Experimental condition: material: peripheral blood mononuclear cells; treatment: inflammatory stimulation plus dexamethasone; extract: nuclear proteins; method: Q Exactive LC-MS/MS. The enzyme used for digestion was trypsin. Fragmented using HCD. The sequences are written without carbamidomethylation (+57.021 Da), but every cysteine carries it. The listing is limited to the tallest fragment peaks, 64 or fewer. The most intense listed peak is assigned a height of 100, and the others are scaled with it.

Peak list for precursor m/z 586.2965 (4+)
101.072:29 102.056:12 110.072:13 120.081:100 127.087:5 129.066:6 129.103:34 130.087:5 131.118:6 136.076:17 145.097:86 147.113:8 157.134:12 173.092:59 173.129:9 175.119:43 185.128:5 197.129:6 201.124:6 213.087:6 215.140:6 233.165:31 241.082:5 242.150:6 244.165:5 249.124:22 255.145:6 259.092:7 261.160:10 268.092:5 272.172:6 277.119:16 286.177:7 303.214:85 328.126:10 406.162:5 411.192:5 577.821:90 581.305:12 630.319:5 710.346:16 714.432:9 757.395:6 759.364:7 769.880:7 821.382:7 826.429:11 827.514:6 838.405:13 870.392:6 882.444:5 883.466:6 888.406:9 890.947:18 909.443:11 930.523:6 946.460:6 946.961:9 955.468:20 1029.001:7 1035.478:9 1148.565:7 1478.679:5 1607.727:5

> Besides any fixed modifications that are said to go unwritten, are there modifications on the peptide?
No.

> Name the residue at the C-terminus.
It is arginine (R).

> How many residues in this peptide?
It contains 20 residues.

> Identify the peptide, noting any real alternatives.
TALFEEISRSGELAQEYDKR - 99%

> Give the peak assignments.
101.072 (immonium Q), 102.056 (immonium E), 120.081 (immonium F), 136.076 (immonium Y), 145.097 (a2), 157.134 (int AL-CO), 173.092 (b2), 173.129 (int IS-CO), 175.119 (y1), 185.128 (int AL), 201.124 (int IS), 233.165 (int LF-CO), 241.082 (int EE-H2O), 249.124 (int FE-CO), 259.092 (int EE), 261.160 (int LF), 277.119 (int FE), 286.177 (b3), 303.214 (y2), 406.162 (int FEE), 411.192 (y6-NH3²⁺), 581.305 (y4), 710.346 (y5), 769.880 (y13²⁺), 821.382 (y6-NH3), 826.429 (y14²⁺), 838.405 (y6), 890.947 (y15²⁺), 909.443 (y7), 946.460 (y16-H2O²⁺), 946.961 (y16-NH3²⁺), 955.468 (y16²⁺), 1029.001 (y17²⁺)

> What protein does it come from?
Structural maintenance of chromosomes protein 1A (SMC1A, Q14683), residues 152 to 171.

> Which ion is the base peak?
m/z 120.081 is due to immonium F, that is, the immonium ion of phenylalanine.

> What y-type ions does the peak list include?
y1, y2, y4, y5, y6, y7, y13, y14, y15, y16 and y17.

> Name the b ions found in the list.
b2 and b3.